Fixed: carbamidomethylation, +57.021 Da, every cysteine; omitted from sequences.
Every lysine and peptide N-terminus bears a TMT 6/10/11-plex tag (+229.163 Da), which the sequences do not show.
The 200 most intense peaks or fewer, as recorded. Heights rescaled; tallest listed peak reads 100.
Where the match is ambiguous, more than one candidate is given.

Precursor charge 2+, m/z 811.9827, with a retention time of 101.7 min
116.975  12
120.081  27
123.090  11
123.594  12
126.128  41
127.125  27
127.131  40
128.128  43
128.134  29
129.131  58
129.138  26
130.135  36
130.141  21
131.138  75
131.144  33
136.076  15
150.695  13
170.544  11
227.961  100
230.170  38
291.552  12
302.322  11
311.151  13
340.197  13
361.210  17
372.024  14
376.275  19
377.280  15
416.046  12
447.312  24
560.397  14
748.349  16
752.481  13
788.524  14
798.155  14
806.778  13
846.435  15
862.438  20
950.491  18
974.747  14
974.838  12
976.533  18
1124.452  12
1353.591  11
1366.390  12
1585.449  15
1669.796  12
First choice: MFALEELLAK
Assignment confidence: very high, 99%
Modified residues: only the fixed ones
Elemental formula: C70[13C]8H129N13[15N]2O19S
Error: -0.6 ppm
Intensity explained: 55%
Bond coverage: 5 of 9
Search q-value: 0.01
Precursor neutral mass: 1621.951 Da
Order taken from the database: F2-E6
Annotation:
| m/z | ion |
|---|---|
| 376.275 | y1 |
| 447.312 | y2 |
| 560.397 | y3 |
| 361.210 | b1 |
| 950.491 | b6 |
| 120.081 | Imm-F |
| 230.170 | tag ion |
| 126.128 | reporter ion |
| 127.125 | reporter ion |
| 127.131 | reporter ion |
| 128.128 | reporter ion |
| 128.134 | reporter ion |
| 129.131 | reporter ion |
| 129.138 | reporter ion |
| 130.135 | reporter ion |
| 130.141 | reporter ion |
| 131.138 | reporter ion |
| 131.144 | reporter ion |

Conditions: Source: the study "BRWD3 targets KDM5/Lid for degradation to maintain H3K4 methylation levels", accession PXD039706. This sample is of Drosophila melanogaster origin. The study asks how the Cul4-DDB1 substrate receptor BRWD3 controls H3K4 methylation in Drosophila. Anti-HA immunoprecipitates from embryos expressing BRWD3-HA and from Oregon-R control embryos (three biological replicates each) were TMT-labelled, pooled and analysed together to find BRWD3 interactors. Experimental condition: material: embryos; time: 18-24 h after egg laying; extract: anti-HA immunoprecipitation; mixed conditions: BRWD3-HA IP and Oregon-R control IP, 3 replicates each. Digestion protease: trypsin. The measurements used Orbitrap Fusion as the mass spectrometer and HCD for fragmentation.